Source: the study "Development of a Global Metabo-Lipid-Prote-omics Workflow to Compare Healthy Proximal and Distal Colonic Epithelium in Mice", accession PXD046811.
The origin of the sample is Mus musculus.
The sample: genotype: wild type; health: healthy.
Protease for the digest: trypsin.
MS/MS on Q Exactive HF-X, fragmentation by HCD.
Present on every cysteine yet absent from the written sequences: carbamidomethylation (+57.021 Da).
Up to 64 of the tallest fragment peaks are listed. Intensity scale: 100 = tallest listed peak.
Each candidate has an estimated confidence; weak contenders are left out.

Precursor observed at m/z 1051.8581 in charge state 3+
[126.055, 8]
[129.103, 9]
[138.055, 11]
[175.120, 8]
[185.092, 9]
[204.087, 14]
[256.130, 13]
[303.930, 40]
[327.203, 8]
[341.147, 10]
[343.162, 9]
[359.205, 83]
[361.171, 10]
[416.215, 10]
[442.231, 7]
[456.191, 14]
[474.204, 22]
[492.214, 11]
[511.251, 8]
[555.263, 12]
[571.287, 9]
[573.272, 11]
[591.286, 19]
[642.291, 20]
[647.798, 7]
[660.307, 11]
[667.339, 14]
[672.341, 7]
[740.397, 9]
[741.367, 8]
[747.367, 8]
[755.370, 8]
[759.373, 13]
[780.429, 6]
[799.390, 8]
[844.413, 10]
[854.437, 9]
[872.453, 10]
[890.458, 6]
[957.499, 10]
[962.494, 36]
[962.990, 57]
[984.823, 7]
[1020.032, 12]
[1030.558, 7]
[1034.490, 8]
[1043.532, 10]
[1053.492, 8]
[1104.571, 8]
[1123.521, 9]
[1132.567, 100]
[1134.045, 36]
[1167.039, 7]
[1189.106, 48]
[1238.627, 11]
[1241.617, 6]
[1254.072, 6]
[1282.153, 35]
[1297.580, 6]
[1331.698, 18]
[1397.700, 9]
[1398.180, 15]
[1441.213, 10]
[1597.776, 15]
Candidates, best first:
  TTASMVSVLPQDPTKPCVHFLTATPDPSR (highly likely)
Calculated mass: 3152.5635 Da; Matched intensity: 67%; Bonds covered: 16 of 28; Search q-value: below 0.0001; Protein's organism: Mus musculus; Precursor neutral mass: 3152.552 Da; Residues whose order the peaks leave open: T1-S4, P10-D12, P13-K15, P16-V18, T22-A23, P25-D26, P27-S28
Peaks accounted for:
[126.055, 8] [?]
[129.103, 9] [?]
[138.055, 11] [?]
[175.120, 8] [y1]
[185.092, 9] [b2-H2O]
[204.087, 14] [?]
[256.130, 13] [b3-H2O]
[303.930, 40] [?]
[327.203, 8] [internal PTK]
[341.147, 10] [internal PQD]
[343.162, 9] [b4-H2O]
[359.205, 83] [y3]
[361.171, 10] [b4]
[416.215, 10] [?]
[442.231, 7] [internal DPTK]
[456.191, 14] [?]
[474.204, 22] [b5-H2O]
[492.214, 11] [b5]
[511.251, 8] [?]
[555.263, 12] [?]
[571.287, 9] [y5]
[573.272, 11] [b6-H2O]
[591.286, 19] [b6]
[642.291, 20] [?]
[647.798, 7] [?]
[660.307, 11] [b7-H2O]
[667.339, 14] [internal PQDPTK]
[672.341, 7] [y6]
[740.397, 9] [?]
[741.367, 8] [?]
[747.367, 8] [?]
[755.370, 8] [?]
[759.373, 13] [b8-H2O]
[780.429, 6] [?]
[799.390, 8] [y14^2+]
[844.413, 10] [y8]
[854.437, 9] [y15-H2O^2+]
[872.453, 10] [b9-H2O]
[890.458, 6] [b9]
[957.499, 10] [y9]
[962.494, 36] [y17^2+]
[962.990, 57] [y17^2+ 13C]
[984.823, 7] [?]
[1020.032, 12] [?]
[1030.558, 7] [?]
[1034.490, 8] [?]
[1043.532, 10] [?]
[1053.492, 8] [?]
[1104.571, 8] [y10]
[1123.521, 9] [?]
[1132.567, 100] [y20^2+]
[1134.045, 36] [?]
[1167.039, 7] [?]
[1189.106, 48] [y21^2+]
[1238.627, 11] [y22^2+]
[1241.617, 6] [y11]
[1254.072, 6] [?]
[1282.153, 35] [y23^2+]
[1297.580, 6] [?]
[1331.698, 18] [y24^2+]
[1397.700, 9] [?]
[1398.180, 15] [b26^2+]
[1441.213, 10] [?]
[1597.776, 15] [y14]